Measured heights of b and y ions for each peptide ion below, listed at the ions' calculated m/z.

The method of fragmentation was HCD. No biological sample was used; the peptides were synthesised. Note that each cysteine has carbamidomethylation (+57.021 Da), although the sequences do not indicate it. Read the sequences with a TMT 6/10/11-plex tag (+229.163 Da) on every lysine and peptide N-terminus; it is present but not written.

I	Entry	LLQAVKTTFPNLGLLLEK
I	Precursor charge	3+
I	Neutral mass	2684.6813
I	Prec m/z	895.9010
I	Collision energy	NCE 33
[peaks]
(343.254, 360) "b1"
(376.276, 450) "y1"
(456.338, 210) "b2"
(505.318, 360) "y2"
(556.384, 240) "b6(2+)"
(584.397, 150) "b3"
(606.908, 210) "b7(2+)"
(613.390, 120) "y9(2+)"
(618.402, 400) "y3"
(655.434, 120) "b4"
(657.431, 580) "b8(2+)"
(686.924, 40) "y10(2+)"
(730.966, 1000) "b9(2+)"
(731.486, 750) "y4"
(754.502, 110) "b5"
(779.492, 40) "b10(2+)"
(836.514, 330) "b11(2+)"
(844.570, 100) "y5"
(893.056, 320) "b12(2+)"
(901.592, 350) "y6"
(921.566, 300) "b13(2+)"
(966.600, 120) "y13(2+)"
(978.108, 220) "b14(2+)"
(1014.676, 70) "y7"
(1016.135, 50) "y14(2+)"
(1034.650, 140) "b15(2+)"
(1051.653, 80) "y15(2+)"
(1091.192, 40) "b16(2+)"
(1111.760, 30) "b6"
(1115.682, 90) "y16(2+)"
(1128.719, 50) "y8"
(1155.714, 40) "b17(2+)"
(1172.224, 140) "y17(2+)"
(1212.808, 20) "b7"
(1225.772, 340) "y9"
(1313.856, 40) "b8"
(1372.840, 50) "y10"
(1460.924, 50) "b9"
(1473.888, 30) "y11"
$$$$

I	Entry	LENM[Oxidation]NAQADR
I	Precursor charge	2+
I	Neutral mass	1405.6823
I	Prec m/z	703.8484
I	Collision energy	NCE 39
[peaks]
(175.119, 1000) "y1"
(290.146, 50) "y2"
(343.254, 320) "b1"
(361.183, 80) "y3"
(472.297, 310) "b2"
(489.242, 60) "y4"
(560.279, 70) "y5"
(586.340, 250) "b3"
(674.322, 130) "y6"
(733.375, 40) "b4"
(847.418, 30) "b5"
(918.455, 40) "b6"
(935.400, 20) "y8"
(1117.551, 30) "b8"
(1232.578, 30) "b9"
$$$$

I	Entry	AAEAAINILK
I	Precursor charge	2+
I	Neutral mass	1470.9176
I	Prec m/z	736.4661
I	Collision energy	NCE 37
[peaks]
(301.207, 570) "b1"
(372.244, 410) "b2"
(376.276, 930) "y1"
(489.360, 600) "y2"
(501.287, 770) "b3"
(572.324, 700) "b4"
(602.444, 230) "y3"
(643.361, 1000) "b5"
(716.487, 480) "y4"
(756.445, 500) "b6"
(829.571, 210) "y5"
(870.488, 610) "b7"
(900.608, 180) "y6"
(971.645, 170) "y7"
(983.572, 290) "b8"
(1096.656, 130) "b9"
(1100.688, 90) "y8"
(1171.725, 130) "y9"
$$$$

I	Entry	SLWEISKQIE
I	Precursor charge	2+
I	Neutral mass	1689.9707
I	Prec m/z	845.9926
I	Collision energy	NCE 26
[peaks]
(317.202, 100) "b1"
(430.286, 120) "b2"
(616.366, 170) "b3"
(651.895, 160) "b7(2+)"
(715.924, 530) "b8(2+)"
(745.408, 290) "b4"
(746.461, 120) "y4"
(772.466, 1000) "b9(2+)"
(833.493, 220) "y5"
(858.492, 150) "b5"
(945.524, 80) "b6"
(946.577, 270) "y6"
(1075.620, 230) "y7"
(1261.699, 250) "y8"
(1374.783, 100) "y9"
$$$$